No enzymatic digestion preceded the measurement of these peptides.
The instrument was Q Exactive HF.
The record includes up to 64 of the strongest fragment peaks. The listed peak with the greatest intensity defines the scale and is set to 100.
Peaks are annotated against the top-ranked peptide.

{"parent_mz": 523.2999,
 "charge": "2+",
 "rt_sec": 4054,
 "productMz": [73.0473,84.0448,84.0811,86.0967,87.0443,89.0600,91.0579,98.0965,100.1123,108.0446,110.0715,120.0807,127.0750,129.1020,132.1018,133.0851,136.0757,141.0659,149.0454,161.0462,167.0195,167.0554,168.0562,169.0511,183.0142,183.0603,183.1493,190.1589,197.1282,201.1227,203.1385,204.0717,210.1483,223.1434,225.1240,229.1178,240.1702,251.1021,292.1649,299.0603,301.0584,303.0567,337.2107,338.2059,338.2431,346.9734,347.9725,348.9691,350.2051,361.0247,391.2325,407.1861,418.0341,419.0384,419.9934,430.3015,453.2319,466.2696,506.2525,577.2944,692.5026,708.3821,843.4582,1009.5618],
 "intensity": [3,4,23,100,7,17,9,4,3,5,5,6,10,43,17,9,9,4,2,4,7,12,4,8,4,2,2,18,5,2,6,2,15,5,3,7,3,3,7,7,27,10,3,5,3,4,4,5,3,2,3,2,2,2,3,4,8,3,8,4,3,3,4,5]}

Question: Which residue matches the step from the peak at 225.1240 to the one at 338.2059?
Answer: Gap: 113.0819 | Match: leucine or isoleucine (L/I) | Residue mass: 113.0841

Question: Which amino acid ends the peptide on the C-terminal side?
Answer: Leucine or isoleucine, i.e. L/I.

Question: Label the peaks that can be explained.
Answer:
| m/z | ion |
|---|---|
| 132.1018 | y1 +L |
| 203.1385 | y2 +A |
| 430.3015 | y4 +KV |
| 708.3821 | y6 +DY |
| 225.1240 | b2 +(-17.03)-QL |
| 338.2059 | b3 +L |
| 453.2319 | b4 +D |
| 843.4582 | b7 +YKV |
| 84.0448 | a1 |
| 197.1282 | a2 |
| 391.2325 | int(YKV) |
| 84.0811 | Imm-K-NH3 |
| 86.0967 | Imm-L/I |
| 136.0757 | Imm-Y |

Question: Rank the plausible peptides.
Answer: {"(-17.03)-QLLDYKVAL": "firm, 99%"}

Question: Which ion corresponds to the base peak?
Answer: Peak m/z 86.0967 -> Imm-L/I: the immonium ion of leucine or isoleucine.

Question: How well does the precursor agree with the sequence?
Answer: By calculation the m/z is 523.3001, which means an error of -0.3 ppm.

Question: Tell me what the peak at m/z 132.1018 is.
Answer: m/z 132.1018 is labelled y1, which refers to the last residue (L), charge 1+.